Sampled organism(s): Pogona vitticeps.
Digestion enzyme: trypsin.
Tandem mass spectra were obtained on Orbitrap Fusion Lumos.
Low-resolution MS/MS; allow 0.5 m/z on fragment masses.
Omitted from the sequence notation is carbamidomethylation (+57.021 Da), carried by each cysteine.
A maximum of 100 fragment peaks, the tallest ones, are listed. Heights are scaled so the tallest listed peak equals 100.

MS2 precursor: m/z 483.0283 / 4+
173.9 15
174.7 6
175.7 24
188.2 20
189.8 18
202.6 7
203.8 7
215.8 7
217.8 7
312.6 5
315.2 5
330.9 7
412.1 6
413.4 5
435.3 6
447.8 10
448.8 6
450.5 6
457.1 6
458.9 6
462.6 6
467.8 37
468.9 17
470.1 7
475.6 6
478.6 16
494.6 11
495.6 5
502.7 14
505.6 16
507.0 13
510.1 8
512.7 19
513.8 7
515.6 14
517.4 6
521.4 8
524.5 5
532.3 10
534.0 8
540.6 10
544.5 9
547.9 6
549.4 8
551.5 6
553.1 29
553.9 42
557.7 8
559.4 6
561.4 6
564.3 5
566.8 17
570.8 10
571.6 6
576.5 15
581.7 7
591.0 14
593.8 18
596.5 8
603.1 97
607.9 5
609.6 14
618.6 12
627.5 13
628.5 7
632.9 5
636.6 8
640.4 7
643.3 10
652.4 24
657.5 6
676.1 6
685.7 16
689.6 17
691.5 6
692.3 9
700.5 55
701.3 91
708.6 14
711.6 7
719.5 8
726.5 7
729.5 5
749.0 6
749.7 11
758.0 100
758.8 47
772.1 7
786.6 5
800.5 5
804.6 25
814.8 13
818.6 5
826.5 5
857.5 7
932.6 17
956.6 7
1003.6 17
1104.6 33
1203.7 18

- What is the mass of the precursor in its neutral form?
  1928.084 Da, the result of (m/z minus 1.00728) times 4.

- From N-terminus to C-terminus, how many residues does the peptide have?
  18 amino acid residues.

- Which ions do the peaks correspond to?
  - 576.5: y5
- 689.6: y6
- 804.6: y7
- 932.6: y8
- 1003.6: y9
- 502.7: y9^2
- 1104.6: y10
- 553.1: y10^2
- 1203.7: y11
- 700.5: y13^2
- 758.0: y14^2
- 814.8: y15^2
- 627.5: b6
- 726.5: b7
- 559.4: y5-17
- 478.6: prec-18^4

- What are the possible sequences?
  SLTLDPVVTAKDIEAKTK 99%

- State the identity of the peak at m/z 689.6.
  Peak m/z 689.6 -> y6: the last 6 residues (IEAKTK), charge 1+.

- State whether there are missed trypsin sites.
  Cleavage was missed after K11 and K16, for a total of 2.